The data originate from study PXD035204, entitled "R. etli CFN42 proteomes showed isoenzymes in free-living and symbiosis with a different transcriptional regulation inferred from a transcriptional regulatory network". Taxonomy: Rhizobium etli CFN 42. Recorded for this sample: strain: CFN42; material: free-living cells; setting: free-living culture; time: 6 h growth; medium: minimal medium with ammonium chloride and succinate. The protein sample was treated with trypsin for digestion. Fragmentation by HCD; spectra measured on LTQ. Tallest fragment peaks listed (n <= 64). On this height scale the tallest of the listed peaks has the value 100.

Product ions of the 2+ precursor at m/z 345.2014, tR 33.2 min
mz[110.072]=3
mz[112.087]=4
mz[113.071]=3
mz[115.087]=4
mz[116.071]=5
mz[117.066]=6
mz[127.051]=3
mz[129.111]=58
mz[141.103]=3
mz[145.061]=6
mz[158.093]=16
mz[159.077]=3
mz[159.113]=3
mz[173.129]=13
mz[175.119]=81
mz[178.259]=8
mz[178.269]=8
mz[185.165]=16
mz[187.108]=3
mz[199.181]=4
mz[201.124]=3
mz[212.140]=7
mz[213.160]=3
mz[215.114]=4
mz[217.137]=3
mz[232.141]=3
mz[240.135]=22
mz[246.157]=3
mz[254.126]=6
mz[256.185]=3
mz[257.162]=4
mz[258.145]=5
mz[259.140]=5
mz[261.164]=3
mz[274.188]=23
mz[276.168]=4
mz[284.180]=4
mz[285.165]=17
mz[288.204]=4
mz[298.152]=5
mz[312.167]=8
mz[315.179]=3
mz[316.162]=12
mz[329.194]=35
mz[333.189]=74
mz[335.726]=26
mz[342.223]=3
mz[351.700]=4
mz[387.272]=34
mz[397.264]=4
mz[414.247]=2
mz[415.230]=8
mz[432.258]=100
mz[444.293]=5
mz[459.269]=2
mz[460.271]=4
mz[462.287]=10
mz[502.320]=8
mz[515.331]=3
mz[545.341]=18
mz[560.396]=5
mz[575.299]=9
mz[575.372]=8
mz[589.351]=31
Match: GSIVGTR
Probability correct: 95%
Competing matches: none
Mods: none
Elemental formula: C28H52N10O10
Calculated monoisotopic mass: 688.3868 Da
Precursor mass error: +2.1 ppm
Share of listed intensity explained: 51%
Backbone bonds with an ion: 5 of 6
Source protein: alcohol dehydrogenase (adhA2, Q2K1F3)
Observed mass: 688.388 Da
Order taken from the database: G1-S2
Peak identities: y4 (432.26); y1 (175.12); y3 (333.19); b3-H2O (240.14); y5 (545.34); y1-NH3 (158.09); IV-CO internal (185.17); SI-CO internal (173.13); y3-NH3 (316.16); y4-NH3 (415.23); b2 (145.06); a2 (117.07); y2-NH3 (259.14); b3 (258.15); y2 (276.17); Imm-R-NH3 (112.09); IV internal (213.16); GT internal (159.08); b2-H2O (127.05); SI internal (201.12); y3-H2O (315.18); y4-H2O (414.25)